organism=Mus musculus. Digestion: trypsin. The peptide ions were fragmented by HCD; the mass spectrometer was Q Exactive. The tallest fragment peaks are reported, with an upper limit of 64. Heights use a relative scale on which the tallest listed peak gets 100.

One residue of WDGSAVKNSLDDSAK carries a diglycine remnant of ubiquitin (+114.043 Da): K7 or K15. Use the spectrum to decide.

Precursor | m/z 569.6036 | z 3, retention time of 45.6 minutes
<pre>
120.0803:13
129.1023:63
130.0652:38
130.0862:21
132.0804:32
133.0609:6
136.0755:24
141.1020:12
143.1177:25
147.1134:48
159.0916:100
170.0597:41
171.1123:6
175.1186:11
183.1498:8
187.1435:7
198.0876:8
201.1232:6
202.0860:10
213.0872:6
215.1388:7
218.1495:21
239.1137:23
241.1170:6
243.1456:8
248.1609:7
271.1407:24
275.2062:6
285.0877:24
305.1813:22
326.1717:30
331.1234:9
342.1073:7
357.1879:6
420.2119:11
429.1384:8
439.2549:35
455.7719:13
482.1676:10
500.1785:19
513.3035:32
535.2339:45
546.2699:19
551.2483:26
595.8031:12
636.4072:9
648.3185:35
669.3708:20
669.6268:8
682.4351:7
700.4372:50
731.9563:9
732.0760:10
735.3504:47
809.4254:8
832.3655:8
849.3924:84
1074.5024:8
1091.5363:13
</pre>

Checked against y1+ at 147.1134, y5+ at 535.2339 and y7+ at 735.3504: K7 fits, no fit for K15. The residue carrying it is K7: WDGSAVK[GG]NSLDDSAK.

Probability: 99%
Fragment ions:
| m/z | ion |
|---|---|
| 147.1134 | y1+ |
| 218.1495 | y2+ |
| 305.1813 | y3+ |
| 420.2119 | y4+ |
| 535.2339 | y5+ |
| 648.3185 | y6+ |
| 735.3504 | y7+ |
| 849.3924 | y8+ |
| 1091.5363 | y9+ |
| 546.2699 | y9++ |
| 595.8031 | y10++ |
| 129.1023 | y1-H2O+ |
| 130.0862 | y1-NH3+ |
| 201.1232 | y2-NH3+ |
| 832.3655 | y8-NH3+ |
| 1074.5024 | y9-NH3+ |
| 143.1177 | internal AV-CO |
| 171.1123 | internal AV |
| 331.1234 | internal DGSA |
| 357.1879 | internal K[GG]N |
| 159.0916 | W immonium |